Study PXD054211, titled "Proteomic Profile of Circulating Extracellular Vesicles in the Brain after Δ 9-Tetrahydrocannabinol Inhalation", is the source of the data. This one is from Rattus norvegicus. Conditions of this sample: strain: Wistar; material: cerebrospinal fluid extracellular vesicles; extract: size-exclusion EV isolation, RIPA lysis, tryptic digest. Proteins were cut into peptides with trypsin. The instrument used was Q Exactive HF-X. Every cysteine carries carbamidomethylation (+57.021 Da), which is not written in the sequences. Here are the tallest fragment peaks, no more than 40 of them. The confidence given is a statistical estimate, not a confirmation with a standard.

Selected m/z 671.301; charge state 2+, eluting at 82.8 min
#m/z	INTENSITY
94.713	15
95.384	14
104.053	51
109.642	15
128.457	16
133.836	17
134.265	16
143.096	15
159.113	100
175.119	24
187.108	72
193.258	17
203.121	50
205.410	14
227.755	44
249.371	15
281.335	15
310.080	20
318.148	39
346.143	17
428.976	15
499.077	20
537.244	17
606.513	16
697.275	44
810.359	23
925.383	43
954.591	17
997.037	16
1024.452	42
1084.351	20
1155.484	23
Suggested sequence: SVMVDLCTTCR
Reliability: 99%
Runners-up: nothing close
Modified residues: only the fixed ones; Calculated monoisotopic mass: 1340.5887 Da; Cleavages seen: 7 of 10; Protein: von Willebrand factor (Vwf, F1M957); Location: 2593-2603; Taxon: Rattus norvegicus; Neutral mass: 1340.587 Da
Matched peaks: 104.053 (imm(M)), 159.113 (a2+), 175.119 (y1+), 187.108 (b2+), 318.148 (b3+), 346.143 (MVD internal), 537.244 (y4+), 697.275 (y5+), 810.359 (y6+), 925.383 (y7+), 1024.452 (y8+), 1155.484 (y9+)